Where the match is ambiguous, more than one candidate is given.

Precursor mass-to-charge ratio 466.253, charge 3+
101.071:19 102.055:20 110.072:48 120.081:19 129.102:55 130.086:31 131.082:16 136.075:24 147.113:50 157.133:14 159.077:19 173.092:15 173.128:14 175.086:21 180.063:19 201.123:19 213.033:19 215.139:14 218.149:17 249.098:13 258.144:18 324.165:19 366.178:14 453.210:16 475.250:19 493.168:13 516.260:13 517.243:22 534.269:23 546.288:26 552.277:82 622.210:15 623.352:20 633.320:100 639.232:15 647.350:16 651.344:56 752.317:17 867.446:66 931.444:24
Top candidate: VSHIDVISAEQAK
Reliability: 99%
Competing matches: none found
PTMs: none | Chemical formula: C60H101N17O21 | Monoisotopic mass: 1395.7358 Da | Share of listed intensity explained: 63% | Cleavages seen: 8 of 12 | Protein match: Structural maintenance of chromosomes protein (smc3, Q803N2) | Residues: 1194-1206 | Organism: Danio rerio | Residues whose order the peaks leave open: V1-H3, I4-D5, E10-Q11
Peaks accounted for: [(147.113, "y1"), (218.149, "y2"), (475.250, "y4"), (546.288, "y5"), (633.320, "y6"), (324.165, "b3"), (552.277, "b5"), (651.344, "b6"), (129.102, "y1-18"), (130.086, "y1-17"), (201.123, "y2-17"), (534.269, "b5-18"), (623.352, "a6"), (131.082, "SA-28 internal"), (159.077, "SA internal"), (366.178, "HID internal"), (453.210, "SHID internal"), (101.071, "Q immonium"), (102.055, "E immonium"), (110.072, "H immonium")]

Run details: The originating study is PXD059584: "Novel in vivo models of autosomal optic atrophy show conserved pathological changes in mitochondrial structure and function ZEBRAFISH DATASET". Taxon: Danio rerio. The sample: material: larval heads. The digestion used trypsin. Recorded on Q Exactive. Fragments with a clear isotope pattern were recalculated as singly charged ions.